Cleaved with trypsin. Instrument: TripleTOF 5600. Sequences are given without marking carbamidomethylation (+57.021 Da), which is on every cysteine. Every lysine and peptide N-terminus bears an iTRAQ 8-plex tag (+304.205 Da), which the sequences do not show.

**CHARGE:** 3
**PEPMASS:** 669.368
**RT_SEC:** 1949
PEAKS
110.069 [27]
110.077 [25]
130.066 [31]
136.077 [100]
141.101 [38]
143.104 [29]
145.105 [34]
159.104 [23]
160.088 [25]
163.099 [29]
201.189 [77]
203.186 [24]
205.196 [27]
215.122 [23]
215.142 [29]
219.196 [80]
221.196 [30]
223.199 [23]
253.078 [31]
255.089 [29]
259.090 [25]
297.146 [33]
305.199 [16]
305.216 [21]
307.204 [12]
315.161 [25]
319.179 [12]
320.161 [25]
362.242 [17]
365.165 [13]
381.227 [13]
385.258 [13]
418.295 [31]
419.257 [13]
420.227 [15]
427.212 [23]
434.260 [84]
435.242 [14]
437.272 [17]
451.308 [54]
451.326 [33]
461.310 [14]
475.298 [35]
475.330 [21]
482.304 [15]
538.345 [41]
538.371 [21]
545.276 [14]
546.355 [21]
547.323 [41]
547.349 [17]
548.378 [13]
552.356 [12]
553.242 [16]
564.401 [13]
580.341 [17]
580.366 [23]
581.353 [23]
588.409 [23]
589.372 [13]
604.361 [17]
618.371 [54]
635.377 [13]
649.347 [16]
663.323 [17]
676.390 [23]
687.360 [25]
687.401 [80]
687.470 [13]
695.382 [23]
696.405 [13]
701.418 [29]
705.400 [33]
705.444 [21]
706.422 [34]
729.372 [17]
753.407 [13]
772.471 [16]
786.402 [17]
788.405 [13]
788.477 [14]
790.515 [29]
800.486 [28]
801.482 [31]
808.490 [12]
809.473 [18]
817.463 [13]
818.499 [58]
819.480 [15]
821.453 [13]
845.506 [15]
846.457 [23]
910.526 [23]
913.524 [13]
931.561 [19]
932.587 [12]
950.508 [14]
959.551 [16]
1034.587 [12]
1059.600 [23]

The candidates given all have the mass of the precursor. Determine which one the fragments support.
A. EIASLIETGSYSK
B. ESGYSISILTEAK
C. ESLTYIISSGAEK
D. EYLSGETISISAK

A: EIASLIETGSYSK.

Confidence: 0.99
Peak identities: 136.077 = Imm-Y; 434.260 = b1; 687.401 = b4-H2O; 818.499 = b5; 618.371 = b3; 538.345 = y2; 451.326 = y1; 705.400 = b4; 701.418 = y3; 800.486 = b5-H2O; 305.216 = whole tag; 931.561 = b6; 547.349 = b2